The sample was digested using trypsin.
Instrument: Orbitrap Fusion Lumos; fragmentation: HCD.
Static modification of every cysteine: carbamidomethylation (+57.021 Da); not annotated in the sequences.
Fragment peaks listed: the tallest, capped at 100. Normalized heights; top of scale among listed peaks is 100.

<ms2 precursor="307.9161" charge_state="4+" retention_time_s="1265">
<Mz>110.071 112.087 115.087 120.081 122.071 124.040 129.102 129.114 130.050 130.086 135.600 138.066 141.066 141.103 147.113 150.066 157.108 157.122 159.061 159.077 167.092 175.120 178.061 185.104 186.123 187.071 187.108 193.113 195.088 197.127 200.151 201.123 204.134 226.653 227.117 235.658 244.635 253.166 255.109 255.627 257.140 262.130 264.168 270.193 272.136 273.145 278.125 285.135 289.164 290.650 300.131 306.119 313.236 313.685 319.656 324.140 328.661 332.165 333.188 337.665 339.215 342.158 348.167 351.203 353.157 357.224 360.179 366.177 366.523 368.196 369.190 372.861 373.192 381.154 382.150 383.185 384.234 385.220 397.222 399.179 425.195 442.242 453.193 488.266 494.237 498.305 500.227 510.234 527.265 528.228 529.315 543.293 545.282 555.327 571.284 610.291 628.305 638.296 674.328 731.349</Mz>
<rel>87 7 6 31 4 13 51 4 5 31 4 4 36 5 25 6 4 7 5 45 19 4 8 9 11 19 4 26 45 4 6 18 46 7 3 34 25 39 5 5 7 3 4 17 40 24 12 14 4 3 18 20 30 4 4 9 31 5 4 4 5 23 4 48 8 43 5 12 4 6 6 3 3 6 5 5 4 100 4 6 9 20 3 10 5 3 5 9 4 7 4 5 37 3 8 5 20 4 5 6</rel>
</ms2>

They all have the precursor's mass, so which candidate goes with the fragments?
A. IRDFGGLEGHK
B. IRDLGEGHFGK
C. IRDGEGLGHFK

B
For the b and y ions, the match counts are 5 for A, 17 for B and 11 for C.

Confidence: 99%
Peak labels:
110.071 imm H
112.087 imm R-NH3
120.081 imm F
129.102 y1-H2O
129.114 imm R
130.086 y1-NH3
135.600 b2(2+)
147.113 y1
159.077 int(GE-CO)
167.092 int(GH-CO)
186.123 y2-H2O
187.071 int(GE)
187.108 y2-NH3
193.113 b3(2+)
195.088 int(GH)
204.134 y2
244.635 y4(2+)
253.166 b2-NH3
257.140 int(HF-CO)
270.193 b2
272.136 int(RD)
273.145 y5(2+)
285.135 int(HF)
328.661 y6-H2O(2+)
337.665 y6(2+)
342.158 int(GHF)
351.203 y3
357.224 a3
366.177 y7(2+)
368.196 b3-NH3
381.154 int(GEGH)
385.220 b3
399.179 int(GHFG)
442.242 int(RDLG)
488.266 y4
498.305 b4
545.282 y5
555.327 b5
674.328 y6
731.349 y7